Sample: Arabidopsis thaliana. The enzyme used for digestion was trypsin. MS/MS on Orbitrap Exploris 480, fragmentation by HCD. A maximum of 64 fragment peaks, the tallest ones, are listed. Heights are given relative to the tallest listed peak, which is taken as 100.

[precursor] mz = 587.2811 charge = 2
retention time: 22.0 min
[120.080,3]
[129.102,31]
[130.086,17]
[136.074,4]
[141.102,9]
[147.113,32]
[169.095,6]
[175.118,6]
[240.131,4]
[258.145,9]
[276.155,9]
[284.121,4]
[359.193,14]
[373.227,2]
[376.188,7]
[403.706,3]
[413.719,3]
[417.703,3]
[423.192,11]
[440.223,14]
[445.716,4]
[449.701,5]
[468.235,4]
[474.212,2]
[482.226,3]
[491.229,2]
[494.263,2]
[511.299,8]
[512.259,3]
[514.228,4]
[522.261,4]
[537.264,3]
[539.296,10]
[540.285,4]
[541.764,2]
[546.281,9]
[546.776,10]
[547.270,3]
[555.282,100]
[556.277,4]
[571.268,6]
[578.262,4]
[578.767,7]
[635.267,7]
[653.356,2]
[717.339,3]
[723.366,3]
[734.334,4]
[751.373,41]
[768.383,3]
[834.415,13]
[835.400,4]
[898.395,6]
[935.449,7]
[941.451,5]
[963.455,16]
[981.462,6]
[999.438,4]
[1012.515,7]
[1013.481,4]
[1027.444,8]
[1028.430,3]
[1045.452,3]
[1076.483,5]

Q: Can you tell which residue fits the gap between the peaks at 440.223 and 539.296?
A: The match is valine (V): gap 99.073, residue mass 99.068.

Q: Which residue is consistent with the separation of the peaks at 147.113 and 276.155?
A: Gap: 129.042 | Match: glutamate (E) | Residue mass: 129.043

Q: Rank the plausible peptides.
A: PADRVPDM[+15.9949]EK
Posterior probability: 0.99

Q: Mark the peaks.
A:
| m/z | ion |
|---|---|
| 129.102 | y1-H2O+ |
| 130.086 | y1-NH3+ |
| 141.102 | a2+ |
| 147.113 | y1+ |
| 169.095 | b2+ |
| 258.145 | y2-H2O+ |
| 276.155 | y2+ |
| 284.121 | b3+ |
| 359.193 | y3-CH4SO+ |
| 376.188 | b7++ |
| 423.192 | y3+ |
| 440.223 | b4+ |
| 445.716 | y7++ |
| 449.701 | b8++ |
| 511.299 | a5+ |
| 514.228 | b9++ |
| 522.261 | b5-NH3+ |
| 539.296 | b5+ |
| 555.282 | prec-CH4SO++ |
| 571.268 | y5-CH4SO+ |
| 578.767 | prec-NH3++ |
| 635.267 | y5+ |
| 734.334 | y6+ |
| 751.373 | b7+ |
| 898.395 | b8+ |
| 963.455 | b9-CH4SO+ |
| 1027.444 | b9+ |
| 1076.483 | y9+ |

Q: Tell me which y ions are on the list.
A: y1, y2, y3, y5, y6, y7 and y9.

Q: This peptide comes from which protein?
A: Cytochrome b6-f complex iron-sulfur subunit, chloroplastic (petC, Q9ZR03), residues 55 to 64 (not unique: other genes encoding it, 1).

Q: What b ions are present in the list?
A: b2, b3, b4, b5, b7, b8 and b9.

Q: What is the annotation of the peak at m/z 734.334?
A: Ion: y6+. m/z: 734.334. Corresponds to the last 6 residues (VPDMEK), charge 1+.